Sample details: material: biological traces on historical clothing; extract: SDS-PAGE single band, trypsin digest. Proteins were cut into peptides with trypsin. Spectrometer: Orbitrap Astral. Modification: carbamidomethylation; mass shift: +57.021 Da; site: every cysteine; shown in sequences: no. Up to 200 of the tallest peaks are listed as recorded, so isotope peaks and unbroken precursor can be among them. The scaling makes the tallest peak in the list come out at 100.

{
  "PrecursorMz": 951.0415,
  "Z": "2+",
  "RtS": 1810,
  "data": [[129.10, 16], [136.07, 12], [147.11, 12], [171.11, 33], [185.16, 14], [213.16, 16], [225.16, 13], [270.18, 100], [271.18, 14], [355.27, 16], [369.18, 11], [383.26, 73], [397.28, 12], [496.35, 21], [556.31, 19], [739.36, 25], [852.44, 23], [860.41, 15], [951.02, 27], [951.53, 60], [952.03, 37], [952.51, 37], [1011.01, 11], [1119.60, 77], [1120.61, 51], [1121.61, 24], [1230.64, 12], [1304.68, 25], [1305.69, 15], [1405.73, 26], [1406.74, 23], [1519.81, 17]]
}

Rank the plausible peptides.
* AVVIITGQPGILSGGYDLK (very likely, 85%)
* AVVILTGQPGILSGGYDLK (long shot, 10%)
These differ only by I and L, which have the same mass.

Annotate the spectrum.
y1 = 147.11, y7 = 739.36, y8 = 852.44, y11 = 1119.60, y13 = 1304.68, y14 = 1405.73, b2 = 171.11, b3 = 270.18, b4 = 383.26, b5 = 496.35, y1-H2O = 129.10, y12-NH3 = 1230.64, a4 = 355.27, internal VI-CO = 185.16, internal VI = 213.16, imm(Y) = 136.07, b3 isotope = 271.18, y11 isotope = 1120.61, y11 2nd isotope = 1121.61, y13 isotope = 1305.69, y14 isotope = 1406.74

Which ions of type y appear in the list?
y1, y7, y8, y11, y13 and y14.

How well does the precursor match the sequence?
With a calculated m/z of 951.0408, the error comes to +0.8 ppm.

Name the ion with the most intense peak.
At m/z 270.18: b3, corresponding to the first 3 residues (AVV), charge 1+.

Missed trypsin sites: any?
No site was missed.